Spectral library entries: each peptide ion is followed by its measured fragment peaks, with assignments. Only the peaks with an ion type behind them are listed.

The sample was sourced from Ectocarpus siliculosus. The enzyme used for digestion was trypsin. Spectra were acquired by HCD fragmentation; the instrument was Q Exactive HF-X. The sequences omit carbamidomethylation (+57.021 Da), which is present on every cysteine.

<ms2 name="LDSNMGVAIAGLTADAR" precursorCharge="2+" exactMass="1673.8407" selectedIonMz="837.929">
<productMz>175.1195 201.1239 202.0828 215.1394 228.1339 229.1175 246.0934 246.1564 303.1117 316.1504 317.1095 333.1219 361.1840 390.1432 412.1830 413.1651 430.1942 432.2216 448.1487 533.2692 543.2206 544.2040 561.2318 601.2280 646.3542 700.2984 703.3744 717.3282 771.3351 774.4110 788.3632 829.4154 887.4961 958.5327 1057.6019 1114.6229 1245.6637</productMz>
<intensity>16 9 12 4 4 15 5 63 4 4 10 5 7 4 9 4 9 5 6 16 5 4 10 8 6 10 44 5 8 74 7 4 46 100 18 62 12</intensity>
<assignment>"y1" "a2" "int SN" "int LT" "int GVA" "b2" "int NM" "y2" "int NMG" "b3" "int DSN" "int SNM" "y3" "int SNMG" "b4-H2O" "b4-NH3" "b4" "y4" "int DSNM" "y5" "b5-H2O" "b5-NH3" "b5" "b6-NH3" "y6" "b7-NH3" "y7" "b7" "b8-NH3" "y8" "b8" "precursor-NH3^2" "y9" "y10" "y11" "y12" "y13"</assignment>
</ms2>
Probability correct: 99%